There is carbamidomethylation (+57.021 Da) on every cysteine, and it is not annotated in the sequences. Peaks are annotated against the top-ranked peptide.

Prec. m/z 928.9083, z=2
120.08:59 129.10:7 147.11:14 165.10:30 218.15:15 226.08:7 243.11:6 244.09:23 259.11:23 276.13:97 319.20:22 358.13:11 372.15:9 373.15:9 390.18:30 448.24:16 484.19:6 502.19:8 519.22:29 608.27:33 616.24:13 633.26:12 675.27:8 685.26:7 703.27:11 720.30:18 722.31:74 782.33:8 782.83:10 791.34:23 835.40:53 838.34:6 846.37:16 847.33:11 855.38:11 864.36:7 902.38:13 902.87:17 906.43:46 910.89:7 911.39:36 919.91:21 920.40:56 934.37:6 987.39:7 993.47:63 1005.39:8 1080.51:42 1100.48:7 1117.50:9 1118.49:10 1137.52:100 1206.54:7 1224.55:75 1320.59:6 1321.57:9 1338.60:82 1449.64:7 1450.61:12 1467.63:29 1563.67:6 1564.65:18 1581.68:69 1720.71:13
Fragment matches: 120.08 imm. F; 129.10 y1-H2O+; 147.11 y1+; 218.15 y2+; 226.08 int(NE-H2O); 243.11 int(QN); 244.09 int(NE); 259.11 b2-NH3+; 276.13 b2+; 319.20 y3+; 358.13 int(NEN); 372.15 int(QNE); 373.15 b3-NH3+; 390.18 b3+; 448.24 y4+; 502.19 b4-NH3+; 519.22 b4+; 608.27 y5+; 616.24 b5-NH3+; 633.26 b5+; 703.27 b6-NH3+; 720.30 b6+; 722.31 y6+; 782.33 y15-H2O++; 782.83 y15-NH3++; 791.34 y15++; 835.40 y7+; 846.37 y16-H2O++; 847.33 b8-NH3+; 855.38 y16++; 906.43 y8+; 919.91 prec-H2O++; 920.40 prec-NH3++; 993.47 y9+; 1005.39 b10-NH3+; 1080.51 y10+; 1117.50 b11-H2O+; 1137.52 y11+; 1206.54 y12-H2O+; 1224.55 y12+; 1320.59 y13-H2O+; 1321.57 y13-NH3+; 1338.60 y13+; 1450.61 y14-NH3+; 1467.63 y14+; 1563.67 y15-H2O+; 1564.65 y15-NH3+; 1581.68 y15+
Sequence: FQNENSGSSALNCETAK [high]
Theoretical neutral mass: 1855.8007 Da; Precursor mass error: +0.7 ppm; Share of listed intensity explained: 88%; Measured neutral mass: 1855.802 Da; Order taken from the database: none

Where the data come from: Sample details: run type: standard. Fragmentation mode: HCD. The peptides are synthetic standards.